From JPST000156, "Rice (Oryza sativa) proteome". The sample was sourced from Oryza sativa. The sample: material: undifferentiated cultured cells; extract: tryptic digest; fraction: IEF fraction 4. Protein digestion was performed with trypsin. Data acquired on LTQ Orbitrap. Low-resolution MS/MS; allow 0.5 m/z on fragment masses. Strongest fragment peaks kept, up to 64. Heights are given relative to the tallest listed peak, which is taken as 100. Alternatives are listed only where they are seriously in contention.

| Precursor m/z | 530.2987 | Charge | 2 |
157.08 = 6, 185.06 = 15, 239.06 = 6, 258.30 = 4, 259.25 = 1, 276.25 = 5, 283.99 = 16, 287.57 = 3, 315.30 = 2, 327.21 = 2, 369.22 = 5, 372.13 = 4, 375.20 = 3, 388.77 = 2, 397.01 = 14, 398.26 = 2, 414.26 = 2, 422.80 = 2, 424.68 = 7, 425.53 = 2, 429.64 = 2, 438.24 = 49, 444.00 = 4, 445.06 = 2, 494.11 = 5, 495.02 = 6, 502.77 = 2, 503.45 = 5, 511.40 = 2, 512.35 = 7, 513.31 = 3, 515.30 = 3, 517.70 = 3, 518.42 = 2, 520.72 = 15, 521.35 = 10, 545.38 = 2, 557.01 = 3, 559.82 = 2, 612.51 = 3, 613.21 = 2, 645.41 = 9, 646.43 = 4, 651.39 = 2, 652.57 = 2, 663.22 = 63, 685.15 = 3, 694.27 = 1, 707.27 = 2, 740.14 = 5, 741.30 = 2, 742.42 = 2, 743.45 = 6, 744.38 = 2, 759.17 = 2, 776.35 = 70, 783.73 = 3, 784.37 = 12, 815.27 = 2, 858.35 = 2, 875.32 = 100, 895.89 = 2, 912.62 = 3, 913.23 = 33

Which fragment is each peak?
276.25 [y2 +EK]; 375.20 [y3 +V]; 663.22 [y5 +C(cam)Q]; 776.35 [y6 +L]; 875.32 [y7 +V]; 438.24 [y7^2+]; 185.06 [b2 +AI]; 283.99 [b3 +V]; 397.01 [b4 +L]; 685.15 [b6 +C(cam)Q]; 784.37 [b7 +V]; 913.23 [b8 +E]; 645.41 [y5-H2O]; 157.08 [a2]; 369.22 [a4]; 521.35 [p-H2O^2+]; 646.43 [y5-H2O isotope]

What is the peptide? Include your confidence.
AIVLC(cam)QVEK
Assignment confidence: 99%

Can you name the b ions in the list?
b2, b3, b4, b6, b7 and b8.